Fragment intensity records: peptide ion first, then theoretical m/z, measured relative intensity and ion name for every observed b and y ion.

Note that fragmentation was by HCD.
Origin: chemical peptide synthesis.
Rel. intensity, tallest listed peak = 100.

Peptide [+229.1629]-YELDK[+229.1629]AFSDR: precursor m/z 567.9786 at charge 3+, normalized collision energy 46
175.119 100 "y1",
290.146 4 "y2",
377.178 5 "y3",
393.234 16 "b1",
476.774 10 "y6²⁺",
522.276 25 "b2",
524.246 6 "y4",
534.288 2 "y7²⁺",
554.326 12 "b5²⁺",
589.845 5 "b6²⁺",
590.830 4 "y8²⁺",
595.283 7 "y5",
635.360 7 "b3",
663.379 3 "b7²⁺",
750.387 24 "b4",
764.408 3 "b9²⁺",
952.541 3 "y6"

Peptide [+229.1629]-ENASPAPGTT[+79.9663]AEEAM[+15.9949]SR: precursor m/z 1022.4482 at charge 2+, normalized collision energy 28
175.119 9 "y1",
262.151 9 "y2",
359.213 21 "b1",
473.256 14 "b2",
480.223 21 "y4",
544.293 31 "b3",
609.266 22 "y5",
631.325 100 "b4",
738.309 12 "y6",
799.415 97 "b6",
809.346 52 "y7",
1054.537 8 "b9",
1245.482 45 "y11",
1413.572 23 "y13",
1435.630 11 "b12",
1564.673 7 "b13"

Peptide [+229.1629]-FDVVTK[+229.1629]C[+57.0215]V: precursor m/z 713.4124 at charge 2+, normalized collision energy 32
278.117 2 "y2",
377.239 32 "b1",
492.266 100 "b2",
574.858 39 "b6²⁺",
591.334 39 "b3",
635.375 21 "y3",
654.873 35 "b7²⁺",
690.402 41 "b4",
736.422 42 "y4",
791.450 11 "b5",
835.491 29 "y5",
934.559 37 "y6",
1049.586 20 "y7"

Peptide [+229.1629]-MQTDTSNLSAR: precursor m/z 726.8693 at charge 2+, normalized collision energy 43
175.119 98 "y1",
246.156 17 "y2",
361.211 67 "b1",
446.272 15 "y4",
489.269 47 "b2",
560.315 9 "y5",
590.317 19 "b3",
647.347 15 "y6",
705.344 79 "b4",
748.395 100 "y7",
806.392 24 "b5",
863.422 14 "y8",
893.424 20 "b6",
964.469 13 "y9",
1007.467 37 "b7",
1092.528 15 "y10",
1120.551 4 "b8",
1207.583 2 "b9"

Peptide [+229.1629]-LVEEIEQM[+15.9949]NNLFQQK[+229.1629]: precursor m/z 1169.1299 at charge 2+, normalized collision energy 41
343.254 90 "b1",
376.276 54 "y1",
442.323 50 "b2",
504.334 37 "y2",
571.365 64 "b3",
632.393 36 "y3",
700.408 100 "b4",
779.461 29 "y4",
813.492 46 "b5",
892.545 11 "y5",
942.535 49 "b6",
1006.588 10 "y6",
1070.593 20 "b7",
1120.631 11 "y7",
1267.667 5 "y8"

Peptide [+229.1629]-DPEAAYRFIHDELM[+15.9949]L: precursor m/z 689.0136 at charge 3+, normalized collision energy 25
279.137 63 "y2",
345.197 25 "b1",
392.221 25 "y3",
646.845 38 "b9²⁺",
715.375 50 "b10²⁺",
772.888 38 "b11²⁺",
837.410 63 "b12²⁺",
893.952 100 "b13²⁺"

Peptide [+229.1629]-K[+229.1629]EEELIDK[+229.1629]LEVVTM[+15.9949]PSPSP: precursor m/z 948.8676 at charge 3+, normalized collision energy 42
116.071 49 "y1",
203.103 40 "y2",
294.218 3 "b1²⁺",
300.155 54 "y3",
358.739 7 "b2²⁺",
387.187 6 "y4",
423.260 8 "b3²⁺",
484.240 8 "y5",
487.782 20 "b4²⁺",
544.324 10 "b5²⁺",
587.428 19 "b1",
600.866 4 "b6²⁺",
658.379 21 "b7²⁺",
716.471 9 "b2",
837.008 26 "b8²⁺",
845.513 8 "b3",
893.550 27 "b9²⁺",
958.071 100 "b10²⁺",
974.556 15 "b4",
1007.606 39 "b11²⁺",
1057.140 20 "b12²⁺",
1087.640 12 "b5",
1107.664 7 "b13²⁺",
1200.724 9 "b6",
1315.751 34 "b7"

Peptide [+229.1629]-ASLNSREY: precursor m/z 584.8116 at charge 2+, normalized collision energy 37
182.081 33 "y1",
301.207 32 "b1",
311.124 4 "y2",
388.239 49 "b2",
429.753 66 "b6²⁺",
467.225 5 "y3",
494.275 28 "b7²⁺",
501.323 71 "b3",
554.257 16 "y4",
615.366 100 "b4",
668.300 13 "y5",
702.398 53 "b5",
781.384 22 "y6",
868.416 65 "y7"